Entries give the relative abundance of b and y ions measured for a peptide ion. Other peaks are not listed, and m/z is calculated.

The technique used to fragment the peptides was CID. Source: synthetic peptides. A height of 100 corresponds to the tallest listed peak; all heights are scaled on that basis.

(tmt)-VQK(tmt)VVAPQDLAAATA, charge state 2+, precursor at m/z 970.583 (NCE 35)
    329.239/1 [b1]
    457.297/2 [b2]
    654.924/4 [b8 2+]
    712.437/60 [b9 2+]
    768.979/32 [b10 2+]
    804.498/69 [b11 2+]
    806.467/1 [y14 2+]
    814.555/3 [b3]
    840.016/100 [b12 2+]
    857.436/8 [y9]
    875.535/91 [b13 2+]
    913.624/10 [b4]
    926.059/42 [b14 2+]
    928.473/4 [y10]
    1012.692/16 [b5]
    1083.729/30 [b6]
    1308.840/1 [b8]
    1423.867/2 [b9]
    1536.951/1 [b10]

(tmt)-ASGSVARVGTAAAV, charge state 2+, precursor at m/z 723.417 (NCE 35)
    301.207/15 [b1]
    388.239/7 [b2]
    408.240/1 [y9 2+]
    429.753/6 [b7 2+]
    445.261/4 [b3]
    457.775/6 [y10 2+]
    479.288/4 [b8 2+]
    489.267/4 [y6]
    501.291/5 [y11 2+]
    507.798/8 [b9 2+]
    532.293/8 [b4]
    558.322/16 [b10 2+]
    573.317/4 [y13 2+]
    588.335/7 [y7]
    593.841/32 [b11 2+]
    629.359/84 [b12 2+]
    631.361/20 [b5]
    664.878/100 [b13 2+]
    702.398/47 [b6]
    744.436/9 [y8]
    815.473/12 [y9]
    858.500/5 [b7]
    914.542/5 [y10]
    957.568/6 [b8]
    1001.574/6 [y11]
    1014.589/4 [b9]
    1058.595/14 [y12]
    1115.637/3 [b10]
    1145.627/32 [y13]
    1186.674/2 [b11]
    1257.711/2 [b12]
    1328.748/1 [b13]

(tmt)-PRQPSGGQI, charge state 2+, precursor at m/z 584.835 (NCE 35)
    354.721/3 [b4 2+]
    398.237/8 [b5 2+]
    421.728/1 [y8 2+]
    426.748/5 [b6 2+]
    455.259/9 [b7 2+]
    483.324/8 [b2]
    519.288/100 [b8 2+]
    558.288/18 [y6]
    611.383/9 [b3]
    686.347/2 [y7]
    708.435/1 [b4]
    795.467/2 [b5]
    842.448/1 [y8]
    852.489/4 [b6]
    909.510/6 [b7]
    1037.569/4 [b8]

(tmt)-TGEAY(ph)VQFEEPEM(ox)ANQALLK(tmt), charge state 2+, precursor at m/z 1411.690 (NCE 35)
    489.360/15 [y2]
    517.282/12 [b3]
    588.319/9 [b4]
    602.444/11 [y3]
    673.481/11 [y4]
    801.540/8 [y5]
    831.349/19 [b5]
    915.582/13 [y6]
    930.417/33 [b6]
    986.620/14 [y7]
    1058.476/33 [b7]
    1133.655/12 [y8]
    1153.552/2 [y17 2+]
    1205.544/23 [b8]
    1246.584/2 [y19 2+]
    1262.698/3 [y9]
    1334.587/56 [b9]
    1359.750/86 [y10]
    1463.629/100 [b10]
    1488.793/26 [y11]
    1560.682/2 [b11]
    1617.836/14 [y12]
    1689.725/13 [b12]
    1764.904/17 [y13]
    1836.760/5 [b13]
    1892.963/10 [y14]
    1907.797/4 [b14]
    1992.031/6 [y15]

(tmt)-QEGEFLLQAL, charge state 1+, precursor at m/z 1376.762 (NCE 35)
    487.271/9 [b2]
    544.293/3 [b3]
    673.335/22 [b4]
    820.404/38 [b5]
    933.488/70 [b6]
    1019.541/1 [y9]
    1046.572/79 [b7]
    1174.631/100 [b8]
    1245.668/81 [b9]

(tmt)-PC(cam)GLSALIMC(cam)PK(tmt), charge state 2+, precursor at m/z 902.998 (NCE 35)
    376.276/56 [y1]
    473.328/100 [y2]
    487.254/12 [b2]
    544.275/21 [b3]
    631.364/6 [y9 2+]
    633.359/38 [y3]
    657.359/35 [b4]
    659.875/10 [y10 2+]
    739.890/3 [y11 2+]
    744.391/38 [b5]
    764.400/75 [y4]
    815.428/56 [b6]
    877.484/43 [y5]
    928.512/87 [b7]
    990.568/32 [y6]
    1041.596/79 [b8]
    1061.605/26 [y7]
    1148.637/43 [y8]
    1172.637/49 [b9]
    1261.721/9 [y9]
    1318.742/13 [y10]
    1332.668/53 [b10]
    1429.720/6 [b11]
    1478.773/4 [y11]

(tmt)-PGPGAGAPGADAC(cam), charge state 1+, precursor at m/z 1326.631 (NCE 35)
    384.244/4 [b2]
    481.297/3 [b3]
    538.319/16 [b4]
    590.224/17 [y6]
    609.356/31 [b5]
    661.261/1 [y7]
    666.377/51 [b6]
    737.414/100 [b7]
    834.467/2 [b8]
    891.489/7 [b9]
    943.394/8 [y11]
    962.526/10 [b10]
    1000.415/2 [y12]
    1077.553/63 [b11]
    1148.590/9 [b12]

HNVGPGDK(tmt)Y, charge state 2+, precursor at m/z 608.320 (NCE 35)
    182.081/2 [y1]
    252.109/41 [b2]
    253.130/6 [b5 2+]
    339.154/6 [b7 2+]
    351.178/16 [b3]
    356.197/12 [y4 2+]
    404.724/17 [y5 2+]
    408.199/11 [b4]
    433.234/27 [y6 2+]
    482.769/12 [y7 2+]
    517.783/38 [b8 2+]
    539.339/59 [y2]
    562.273/10 [b6]
    654.366/4 [y3]
    677.300/21 [b7]
    711.387/8 [y4]
    808.440/50 [y5]
    865.462/100 [y6]
    964.530/71 [y7]
    1034.558/1 [b8]
    1078.573/10 [y8]

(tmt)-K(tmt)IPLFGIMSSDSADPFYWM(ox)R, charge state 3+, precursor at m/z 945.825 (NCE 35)
    294.218/1 [b1 2+]
    350.760/4 [b2 2+]
    455.828/10 [b4 2+]
    458.213/4 [y6 2+]
    508.234/7 [y3]
    515.726/7 [y7 2+]
    529.362/9 [b5 2+]
    557.873/40 [b6 2+]
    587.428/27 [b1]
    614.415/49 [b7 2+]
    652.274/3 [y10 2+]
    671.297/7 [y4]
    679.935/41 [b8 2+]
    700.512/40 [b2]
    723.451/24 [b9 2+]
    739.306/3 [y12 2+]
    766.967/10 [b10 2+]
    797.565/4 [b3]
    804.827/3 [y13 2+]
    818.365/4 [y5]
    824.481/61 [b11 2+]
    861.369/4 [y14 2+]
    867.997/17 [b12 2+]
    889.879/7 [y15 2+]
    903.515/29 [b13 2+]
    910.649/14 [b4]
    915.418/77 [y6]
    961.029/100 [b14 2+]
    963.413/1 [y16 2+]
    1009.555/4 [b15 2+]
    1019.956/3 [y17 2+]
    1030.445/14 [y7]
    1057.717/6 [b5]
    1068.482/3 [y18 2+]
    1083.089/11 [b16 2+]
    1101.482/9 [y8]
    1114.739/6 [b6]
    1125.024/7 [y19 2+]
    1164.621/13 [b17 2+]
    1188.514/11 [y9]
    1227.823/10 [b7]
    1257.661/6 [b18 2+]
    1303.541/9 [y10]
    1331.178/6 [b19 2+]
    1358.863/4 [b8]
    1390.573/7 [y11]
    1477.605/7 [y12]
    1608.646/3 [y13]
    1734.986/4 [b12]